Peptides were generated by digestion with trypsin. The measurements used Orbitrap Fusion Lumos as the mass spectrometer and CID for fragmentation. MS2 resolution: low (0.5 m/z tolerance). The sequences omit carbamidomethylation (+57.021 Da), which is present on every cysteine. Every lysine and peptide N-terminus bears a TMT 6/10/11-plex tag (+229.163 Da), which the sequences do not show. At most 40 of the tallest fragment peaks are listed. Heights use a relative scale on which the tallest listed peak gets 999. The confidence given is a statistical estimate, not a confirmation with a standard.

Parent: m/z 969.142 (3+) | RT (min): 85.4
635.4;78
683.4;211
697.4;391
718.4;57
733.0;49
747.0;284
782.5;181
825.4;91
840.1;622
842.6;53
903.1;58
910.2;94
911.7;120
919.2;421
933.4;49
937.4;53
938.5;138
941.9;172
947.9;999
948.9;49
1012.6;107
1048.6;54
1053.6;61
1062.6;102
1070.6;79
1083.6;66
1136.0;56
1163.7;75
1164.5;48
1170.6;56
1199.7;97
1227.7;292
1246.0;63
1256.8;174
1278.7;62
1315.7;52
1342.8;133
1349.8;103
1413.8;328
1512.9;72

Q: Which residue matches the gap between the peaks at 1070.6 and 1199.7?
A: Peak-to-peak difference 129.1; matches glutamate (E), residue mass 129.0.

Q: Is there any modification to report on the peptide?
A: Yes. Modification entry: oxidation on M20.

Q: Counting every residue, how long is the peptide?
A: 24 residues long.

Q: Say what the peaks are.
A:
- y4, 635.4
- y5, 782.5
- y7, 1012.6
- y8, 1083.6
- y9, 1170.6
- y10, 1227.7
- y11, 1342.8
- y12, 1413.8
- y13, 1512.9
- y14^2+, 825.4
- y22^2+, 1246.0
- b6, 842.6
- b8, 1070.6
- b9, 1199.7
- b11^2+, 697.4
- b12^2+, 747.0
- b14^2+, 840.1
- b17^2+, 947.9
- b19^2+, 1062.6
- b20^2+, 1136.0
- b16-H2O^2+, 903.1
- b17-H2O^2+, 938.5
- y6 or b16^2+, 911.7
- b10 or b23-H2O^2+, 1256.8

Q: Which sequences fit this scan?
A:
#1 DAPSLEEVEGHVADGSATEM(+15.99)GTTK (0.99)

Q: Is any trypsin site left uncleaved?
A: Missed sites: 0.

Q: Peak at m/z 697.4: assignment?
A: m/z 697.4, ion b11^2+, the first 11 residues (DAPSLEEVEGH), charge 2+.